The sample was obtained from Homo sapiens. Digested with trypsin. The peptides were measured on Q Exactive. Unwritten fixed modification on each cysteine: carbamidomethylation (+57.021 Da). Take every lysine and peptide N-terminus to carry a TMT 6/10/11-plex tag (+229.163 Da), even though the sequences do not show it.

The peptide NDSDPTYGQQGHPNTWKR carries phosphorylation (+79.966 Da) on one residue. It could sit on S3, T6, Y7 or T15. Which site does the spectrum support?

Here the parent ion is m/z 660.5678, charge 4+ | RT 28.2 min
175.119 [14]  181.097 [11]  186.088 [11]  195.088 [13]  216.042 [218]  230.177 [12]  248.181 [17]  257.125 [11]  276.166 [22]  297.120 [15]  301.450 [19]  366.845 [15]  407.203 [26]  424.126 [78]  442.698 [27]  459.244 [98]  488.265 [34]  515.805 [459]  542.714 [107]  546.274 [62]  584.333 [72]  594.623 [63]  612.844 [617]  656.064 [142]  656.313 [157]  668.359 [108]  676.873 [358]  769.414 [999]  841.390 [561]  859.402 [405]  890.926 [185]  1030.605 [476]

NDSDPTY[+79.9663]GQQGHPNTWKR, with Y7 as the site. Compatible with b6 at 859.402 and y12^2 at 890.926: Y7. Not compatible: T6. The observation of b3 at 546.274, b6 at 859.402 and y12^2 at 890.926 is consistent with Y7 and inconsistent with S3. Agreement with y8^2 at 612.844, y11^2 at 769.414 and y6 at 1030.605 is found for Y7 but not for T15.

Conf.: firm
Assignments:
  175.12 y1
  186.09 GQ internal
  195.09 GH internal
  216.04 Imm-Y(ph)
  257.13 QQ internal
  459.24 b2
  515.81 y6^2
  546.27 b3
  584.33 y7^2
  612.84 y8^2
  656.06 precursor-H2O^4
  656.31 precursor-NH3^4
  668.36 y9-NH3^2
  676.87 y9^2
  769.41 y11^2
  841.39 b6-H2O
  859.40 b6
  890.93 y12^2
  1030.61 y6